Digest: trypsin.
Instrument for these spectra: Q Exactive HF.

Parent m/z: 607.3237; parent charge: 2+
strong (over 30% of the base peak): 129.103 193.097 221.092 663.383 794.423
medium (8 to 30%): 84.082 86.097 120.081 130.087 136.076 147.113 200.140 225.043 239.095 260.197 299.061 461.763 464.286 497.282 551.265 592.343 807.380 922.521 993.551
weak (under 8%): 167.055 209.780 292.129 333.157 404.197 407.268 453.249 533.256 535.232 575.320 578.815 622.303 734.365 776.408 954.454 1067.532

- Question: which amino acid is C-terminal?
  Lysine, K.

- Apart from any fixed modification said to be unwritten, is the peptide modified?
  Nope.

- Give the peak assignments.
  - 129.103: y1-H2O
- 794.423: y7
- 193.097: a2
- 221.092: b2
- 663.383: y6
- 147.113: y1
- 200.140: int(AK)
- 84.082: immonium K-NH3
- 922.521: y8
- 993.551: y9
- 136.076: immonium Y
- 120.081: immonium F
- 260.197: y2
- 461.763: y8++
- 130.087: y1-NH3
- 86.097: immonium L/I
- 497.282: y9++
- 464.286: y4
- 807.380: b8
- 551.265: b5
- 592.343: y5
- 954.454: b9
- 292.129: b3
- 453.249: y8-NH3++
- 575.320: y5-NH3
- 533.256: b5-H2O
- 407.268: y3
- 404.197: b8++
- 622.303: b6
- 578.815: y10++
- 1067.532: b10
- 333.157: int(QGF)

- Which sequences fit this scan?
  {"GYAKMAQGFLK": 0.99}

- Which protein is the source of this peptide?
  Nodulin-related protein 2 (At1g13930, Q9XI93), residues 145 to 155 (shared; other genes: 1).

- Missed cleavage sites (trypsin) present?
  Yes: after K4 (1 in all).

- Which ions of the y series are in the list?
  y1, y2, y3, y4, y5, y6, y7, y8, y9 and y10.

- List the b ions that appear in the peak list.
  b2, b3, b5, b6, b8, b9 and b10.